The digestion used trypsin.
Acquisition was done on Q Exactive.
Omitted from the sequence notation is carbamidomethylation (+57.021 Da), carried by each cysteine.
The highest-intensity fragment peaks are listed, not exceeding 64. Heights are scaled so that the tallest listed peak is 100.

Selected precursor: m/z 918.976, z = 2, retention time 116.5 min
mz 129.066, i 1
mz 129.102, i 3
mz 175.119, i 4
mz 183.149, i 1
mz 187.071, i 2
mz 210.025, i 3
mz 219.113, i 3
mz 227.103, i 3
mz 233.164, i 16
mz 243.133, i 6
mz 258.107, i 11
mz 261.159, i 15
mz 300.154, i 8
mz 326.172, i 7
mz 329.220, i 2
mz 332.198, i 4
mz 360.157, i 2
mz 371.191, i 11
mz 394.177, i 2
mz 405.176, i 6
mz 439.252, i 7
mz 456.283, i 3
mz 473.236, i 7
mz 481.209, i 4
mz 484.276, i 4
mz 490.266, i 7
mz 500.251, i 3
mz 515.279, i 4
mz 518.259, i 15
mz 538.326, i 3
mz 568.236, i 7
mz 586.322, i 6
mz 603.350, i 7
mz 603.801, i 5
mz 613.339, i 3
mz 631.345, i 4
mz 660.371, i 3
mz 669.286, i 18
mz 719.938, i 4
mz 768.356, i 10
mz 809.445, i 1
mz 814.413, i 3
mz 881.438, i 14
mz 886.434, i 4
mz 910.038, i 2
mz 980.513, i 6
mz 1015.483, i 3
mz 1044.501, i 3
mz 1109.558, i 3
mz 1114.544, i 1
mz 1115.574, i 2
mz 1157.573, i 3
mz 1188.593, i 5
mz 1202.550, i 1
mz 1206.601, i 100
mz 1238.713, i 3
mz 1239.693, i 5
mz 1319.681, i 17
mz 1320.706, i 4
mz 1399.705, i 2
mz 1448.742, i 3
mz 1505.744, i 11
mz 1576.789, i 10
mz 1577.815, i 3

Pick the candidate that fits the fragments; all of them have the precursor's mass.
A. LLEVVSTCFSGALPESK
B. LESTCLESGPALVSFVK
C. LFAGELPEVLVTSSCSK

Option C: LFAGELPEVLVTSSCSK. In terms of matched b and y ions, the counts are 0 for A, 1 for B and 18 for C.

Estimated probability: 0.99
Marked peaks:
| m/z | ion |
|---|---|
| 129.066 | int(AG) |
| 129.102 | y1-H2O |
| 187.071 | int(GE) |
| 219.113 | int(FA) |
| 227.103 | int(PE) |
| 233.164 | a2 |
| 243.133 | int(EL) |
| 258.107 | int(AGE) |
| 261.159 | b2 |
| 300.154 | int(GEL) |
| 326.172 | int(PEV) |
| 332.198 | b3 |
| 371.191 | int(AGEL) |
| 394.177 | y3 |
| 405.176 | int(FAGE) |
| 439.252 | int(LPEV) |
| 481.209 | y4 |
| 490.266 | a5 |
| 500.251 | b5-H2O |
| 518.259 | b5 |
| 538.326 | int(PEVLV) |
| 568.236 | y5 |
| 603.350 | a6 |
| 603.801 | y11 2+ |
| 613.339 | b6-H2O |
| 631.345 | b6 |
| 669.286 | y6 |
| 768.356 | y7 |
| 881.438 | y8 |
| 980.513 | y9 |
| 1109.558 | y10 |
| 1188.593 | y11-H2O |
| 1206.601 | y11 |
| 1319.681 | y12 |
| 1448.742 | y13 |
| 1505.744 | y14 |
| 1576.789 | y15 |